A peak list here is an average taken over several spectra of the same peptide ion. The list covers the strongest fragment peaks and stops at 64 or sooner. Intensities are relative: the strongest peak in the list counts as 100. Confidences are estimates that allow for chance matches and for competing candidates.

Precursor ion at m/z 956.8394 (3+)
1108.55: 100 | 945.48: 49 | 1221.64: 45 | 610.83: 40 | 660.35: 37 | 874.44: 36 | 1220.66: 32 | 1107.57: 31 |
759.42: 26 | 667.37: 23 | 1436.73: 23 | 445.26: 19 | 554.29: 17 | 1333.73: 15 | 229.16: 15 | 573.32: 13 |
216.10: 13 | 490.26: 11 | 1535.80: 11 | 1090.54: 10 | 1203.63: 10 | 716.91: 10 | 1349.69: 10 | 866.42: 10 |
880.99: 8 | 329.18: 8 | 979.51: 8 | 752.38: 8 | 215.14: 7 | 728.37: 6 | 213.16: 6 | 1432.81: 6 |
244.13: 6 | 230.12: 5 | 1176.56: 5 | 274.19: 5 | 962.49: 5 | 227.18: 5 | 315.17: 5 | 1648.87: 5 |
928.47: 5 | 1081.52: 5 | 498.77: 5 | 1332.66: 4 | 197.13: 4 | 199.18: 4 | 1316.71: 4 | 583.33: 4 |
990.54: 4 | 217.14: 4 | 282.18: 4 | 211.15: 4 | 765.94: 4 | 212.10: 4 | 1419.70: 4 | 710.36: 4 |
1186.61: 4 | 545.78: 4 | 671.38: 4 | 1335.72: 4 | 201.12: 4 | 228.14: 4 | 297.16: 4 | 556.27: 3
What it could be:
  MVGPNGPVNLQIIVSQLYADVSQGNVR (confidence 99%)
Elemental formula: C125H206N36O39S
Theoretical neutral mass: 2867.4964 Da
Matched intensity: 74%
From protein: Uncharacterized lipoprotein YajG (yajG, P0ADA5)
Residues: 94-120
Species: Escherichia coli
Stretches of unproven order: M1-V8, G24-N25, V26-R27
Peak assignments: 274.19 = y2; 445.26 = y4; 573.32 = y5; 660.35 = y6; 759.42 = y7; 874.44 = y8; 945.48 = y9; 1108.55 = y10; 1221.64 = y11; 1349.69 = y12; 1436.73 = y13; 1535.80 = y14; 1648.87 = y15; 752.38 = b8; 866.42 = b9; 979.51 = b10; 1107.57 = b11; 1220.66 = b12; 1333.73 = b13; 1432.81 = b14; 545.78 = y10-H2O++; 1332.66 = y12-NH3; 1419.70 = y13-NH3; 710.36 = y13-NH3++; 962.49 = b10-NH3; 1090.54 = b11-NH3; 1203.63 = b12-NH3; 1316.71 = b13-NH3; 197.13 = int(PV); 199.18 = int(II-CO); 212.10 = int(PN); 213.16 = int(IV); 216.10 = int(SQ); 227.18 = int(II); 228.14 = int(NL); 297.16 = int(VSQ-H2O); 315.17 = int(VSQ); 329.18 = int(SQL)

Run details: This sample is of Escherichia coli origin. The data were collected using HCD fragmentation.